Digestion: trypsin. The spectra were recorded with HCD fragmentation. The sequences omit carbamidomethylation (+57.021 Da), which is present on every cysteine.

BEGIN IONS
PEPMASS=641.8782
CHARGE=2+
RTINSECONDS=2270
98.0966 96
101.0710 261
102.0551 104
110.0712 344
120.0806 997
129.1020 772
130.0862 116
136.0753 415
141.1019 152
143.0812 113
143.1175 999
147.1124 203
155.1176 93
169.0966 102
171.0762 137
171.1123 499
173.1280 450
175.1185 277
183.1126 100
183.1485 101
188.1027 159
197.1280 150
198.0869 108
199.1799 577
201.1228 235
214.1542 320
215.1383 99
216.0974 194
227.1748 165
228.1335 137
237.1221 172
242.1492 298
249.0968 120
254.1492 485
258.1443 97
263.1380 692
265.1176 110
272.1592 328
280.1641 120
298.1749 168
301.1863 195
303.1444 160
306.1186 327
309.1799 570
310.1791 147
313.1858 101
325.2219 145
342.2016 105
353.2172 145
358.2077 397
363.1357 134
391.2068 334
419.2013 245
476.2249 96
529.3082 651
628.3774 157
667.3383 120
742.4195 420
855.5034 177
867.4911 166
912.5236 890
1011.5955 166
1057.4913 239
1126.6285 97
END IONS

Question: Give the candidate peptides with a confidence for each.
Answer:
  VATVGLNVPASVR	secure

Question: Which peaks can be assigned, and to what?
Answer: a2 143.12; b2 171.11; y1 175.12; b3-18 254.15; TVG internal 258.14; b3 272.16; b4-18 353.22; y5 529.31; y6 628.38; y7 742.42; y8 855.50; y9 912.52; y10 1011.60